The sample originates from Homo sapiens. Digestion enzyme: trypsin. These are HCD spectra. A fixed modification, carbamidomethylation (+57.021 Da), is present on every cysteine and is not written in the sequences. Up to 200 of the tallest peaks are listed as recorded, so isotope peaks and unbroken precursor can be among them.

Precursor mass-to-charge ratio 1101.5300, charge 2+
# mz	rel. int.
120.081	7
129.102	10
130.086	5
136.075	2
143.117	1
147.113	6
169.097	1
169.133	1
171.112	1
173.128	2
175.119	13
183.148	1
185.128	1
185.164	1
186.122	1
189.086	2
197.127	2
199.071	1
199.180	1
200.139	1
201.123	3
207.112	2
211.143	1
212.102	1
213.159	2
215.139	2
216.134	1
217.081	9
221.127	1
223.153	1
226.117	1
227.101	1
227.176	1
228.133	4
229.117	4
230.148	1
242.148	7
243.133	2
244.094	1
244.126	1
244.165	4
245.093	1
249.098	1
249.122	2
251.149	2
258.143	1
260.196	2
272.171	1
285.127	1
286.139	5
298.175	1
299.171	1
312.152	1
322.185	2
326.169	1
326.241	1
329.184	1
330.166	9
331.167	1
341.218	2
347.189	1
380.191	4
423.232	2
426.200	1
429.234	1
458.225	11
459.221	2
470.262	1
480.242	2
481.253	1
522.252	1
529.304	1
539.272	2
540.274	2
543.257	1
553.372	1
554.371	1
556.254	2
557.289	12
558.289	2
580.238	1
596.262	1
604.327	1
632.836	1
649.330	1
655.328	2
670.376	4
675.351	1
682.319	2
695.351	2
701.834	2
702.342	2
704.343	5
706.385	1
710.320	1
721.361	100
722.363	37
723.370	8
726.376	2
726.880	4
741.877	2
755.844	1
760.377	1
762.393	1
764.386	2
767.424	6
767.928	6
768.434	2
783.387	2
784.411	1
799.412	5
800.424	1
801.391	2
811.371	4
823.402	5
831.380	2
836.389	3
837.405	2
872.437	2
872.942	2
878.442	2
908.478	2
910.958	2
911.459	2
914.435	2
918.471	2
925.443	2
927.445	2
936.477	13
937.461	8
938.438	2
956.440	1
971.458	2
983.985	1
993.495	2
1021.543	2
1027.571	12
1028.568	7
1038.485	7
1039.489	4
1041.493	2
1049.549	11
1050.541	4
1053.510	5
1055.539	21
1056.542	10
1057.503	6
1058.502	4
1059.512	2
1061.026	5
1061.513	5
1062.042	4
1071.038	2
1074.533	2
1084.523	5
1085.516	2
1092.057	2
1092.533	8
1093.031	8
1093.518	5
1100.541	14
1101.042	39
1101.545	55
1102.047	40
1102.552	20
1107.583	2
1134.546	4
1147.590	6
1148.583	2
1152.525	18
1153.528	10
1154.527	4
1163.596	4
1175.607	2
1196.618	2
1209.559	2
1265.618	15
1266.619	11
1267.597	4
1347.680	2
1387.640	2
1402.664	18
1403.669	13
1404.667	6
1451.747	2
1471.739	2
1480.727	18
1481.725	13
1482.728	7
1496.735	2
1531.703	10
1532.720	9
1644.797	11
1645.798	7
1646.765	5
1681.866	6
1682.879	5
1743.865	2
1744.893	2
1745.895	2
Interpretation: SEIQVLEHLNTTDPNSTFR picked at isotope +1
How sure: probable
Molecular formula: C94H149N27O34 | Monoisotopic mass: 2200.0760 Da | From protein: Dual specificity protein kinase CLK1 (CLK1, P49759) | Location: 205-223 | Order taken from the database: S1-E2, P14-S16
Peak identities: 721.361 is y6; 1101.545 is precursor++ iso1; 1102.047 is precursor++ iso2; 1101.042 is precursor++; 722.363 is y6 iso1; 1102.552 is precursor++ iso3; 1152.525 is y10; 1480.727 is b13; 1402.664 is y12; 1265.618 is y11; 175.119 is y1; 936.477 is b8; 1481.725 is b13 iso1; 1403.669 is y12 iso1; 557.289 is b5; 1266.619 is y11 iso1; 1049.549 is b9; 458.225 is b4; 1644.797 is y14; 1531.703 is y13; 1153.528 is y10 iso1; 217.081 is b2; 330.166 is b3; 1092.533 is precursor-NH3++; 1093.031 is precursor-NH3++ iso1; 723.370 is y6 iso2; 242.148 is internal IQ; 1645.798 is y14 iso1; 120.081 is imm(F); 1038.485 is y9; 1482.728 is b13 iso2; 1404.667 is y12 iso2; 704.343 is y6-NH3; 799.412 is b7; 1163.596 is b10; 1039.489 is y9 iso1; 670.376 is b6; 1154.527 is y10 iso2; 228.133 is internal QV; 380.191 is internal LEH; 836.389 is y7; 837.405 is b15-H2O++; 322.185 is y2; 243.133 is internal EI; 558.289 is b5 iso1; 251.149 is internal HL; 1743.865 is y15; 341.218 is internal IQV; 1347.680 is b12-H2O; 701.834 is y12++; 872.942 is y15++ iso1; 872.437 is y15++; 908.478 is a8; 213.159 is internal VL; 918.471 is b8-H2O; 215.139 is internal EI-CO; 702.342 is y12++ iso1; 423.232 is y3; 249.122 is internal TF; 189.086 is a2; 223.153 is internal HL-CO; 331.167 is b3 iso1; 329.184 is internal LNT; 312.152 is b3-H2O; 221.127 is internal TF-CO; 470.262 is internal EIQV; 212.102 is internal PN; 632.836 is b11++; 185.164 is internal VL-CO; 200.139 is internal QV-CO; 199.071 is b2-H2O